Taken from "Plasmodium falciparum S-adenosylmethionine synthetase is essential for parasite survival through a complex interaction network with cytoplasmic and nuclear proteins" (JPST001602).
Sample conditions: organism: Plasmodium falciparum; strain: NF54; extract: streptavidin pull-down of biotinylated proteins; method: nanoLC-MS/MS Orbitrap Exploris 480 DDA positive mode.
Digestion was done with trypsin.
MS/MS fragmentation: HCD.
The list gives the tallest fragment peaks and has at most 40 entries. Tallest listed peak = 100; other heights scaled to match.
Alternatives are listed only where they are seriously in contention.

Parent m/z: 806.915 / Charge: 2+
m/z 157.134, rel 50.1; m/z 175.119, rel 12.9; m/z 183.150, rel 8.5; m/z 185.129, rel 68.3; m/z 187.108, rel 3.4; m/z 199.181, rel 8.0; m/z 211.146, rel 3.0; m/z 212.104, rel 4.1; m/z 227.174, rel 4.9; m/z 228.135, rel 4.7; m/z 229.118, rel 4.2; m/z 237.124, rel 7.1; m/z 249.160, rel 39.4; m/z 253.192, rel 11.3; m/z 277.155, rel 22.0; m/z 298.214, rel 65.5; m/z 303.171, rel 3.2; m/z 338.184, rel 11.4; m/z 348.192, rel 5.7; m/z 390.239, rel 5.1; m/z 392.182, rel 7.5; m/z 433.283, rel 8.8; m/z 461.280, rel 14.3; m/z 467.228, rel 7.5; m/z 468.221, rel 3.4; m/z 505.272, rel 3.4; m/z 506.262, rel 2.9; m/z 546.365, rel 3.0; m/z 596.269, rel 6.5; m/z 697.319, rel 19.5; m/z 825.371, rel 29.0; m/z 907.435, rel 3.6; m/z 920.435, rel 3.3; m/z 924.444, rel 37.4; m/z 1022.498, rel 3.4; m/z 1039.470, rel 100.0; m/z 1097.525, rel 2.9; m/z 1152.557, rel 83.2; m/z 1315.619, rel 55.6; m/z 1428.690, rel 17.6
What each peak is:
  175.119 y1 +R
  338.184 y2 +Y
  467.228 y3 +E
  596.269 y4 +E
  697.319 y5 +T
  825.371 y6 +Q
  924.444 y7 +V
  1039.470 y8 +D
  1152.557 y9 +I
  1315.619 y10 +Y
  1428.690 y11 +L
  185.129 b2 +AL
  298.214 b3 +L
  461.280 b4 +Y
  157.134 a2
  433.283 a4
  199.181 int LL-CO
  227.174 int LL
  228.135 int VQ
  229.118 int ID
  249.160 int LY-CO
  277.155 int LY
  390.239 int LLY
  392.182 int YID
Best candidate: ALLYIDVQTEEYR
Conf.: 99%
Could also be: -
Modifications: none
Monoisotopic mass: 1611.8144 Da
Intensity explained: 90%
Bond coverage: 11 of 12
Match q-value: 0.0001
Precursor neutral mass: 1611.815 Da
Residues whose order the peaks leave open: A1-L2